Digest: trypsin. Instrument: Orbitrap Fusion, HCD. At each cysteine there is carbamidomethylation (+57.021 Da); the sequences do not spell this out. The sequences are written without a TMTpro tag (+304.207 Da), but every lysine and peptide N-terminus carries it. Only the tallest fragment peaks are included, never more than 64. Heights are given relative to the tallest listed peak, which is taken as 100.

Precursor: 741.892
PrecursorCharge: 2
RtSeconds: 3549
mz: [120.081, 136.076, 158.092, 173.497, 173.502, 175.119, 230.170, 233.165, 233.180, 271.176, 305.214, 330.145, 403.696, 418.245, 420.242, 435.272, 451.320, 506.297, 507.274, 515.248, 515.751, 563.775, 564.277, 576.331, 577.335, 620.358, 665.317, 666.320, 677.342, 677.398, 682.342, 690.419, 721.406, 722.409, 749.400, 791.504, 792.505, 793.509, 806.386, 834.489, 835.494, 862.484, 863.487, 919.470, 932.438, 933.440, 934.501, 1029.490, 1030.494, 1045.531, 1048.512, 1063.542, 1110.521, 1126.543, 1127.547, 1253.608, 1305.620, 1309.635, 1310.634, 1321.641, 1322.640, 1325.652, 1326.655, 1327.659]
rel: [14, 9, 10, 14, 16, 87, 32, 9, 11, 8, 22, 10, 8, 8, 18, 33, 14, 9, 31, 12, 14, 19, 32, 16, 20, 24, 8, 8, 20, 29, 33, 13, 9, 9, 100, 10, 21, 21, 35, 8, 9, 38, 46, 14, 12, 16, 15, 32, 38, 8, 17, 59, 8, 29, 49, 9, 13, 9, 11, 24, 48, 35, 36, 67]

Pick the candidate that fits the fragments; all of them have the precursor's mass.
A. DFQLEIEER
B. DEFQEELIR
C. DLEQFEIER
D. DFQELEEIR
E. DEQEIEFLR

The answer is E. Matched b and y ion counts: 3 for A, 4 for B, 3 for C, 3 for D and 10 for E.

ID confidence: 99%
Explained peaks: 120.081 (immonium F); 158.092 (y1-NH3); 175.119 (y1); 271.176 (y2-NH3); 305.214 (whole tag); 418.245 (y3-NH3); 420.242 (b1); 435.272 (y3); 677.342 (b3); 677.398 (y5); 806.386 (b4); 919.470 (b5); 934.501 (y7); 1030.494 (b6-H2O); 1045.531 (y8-H2O); 1048.512 (b6); 1063.542 (y8)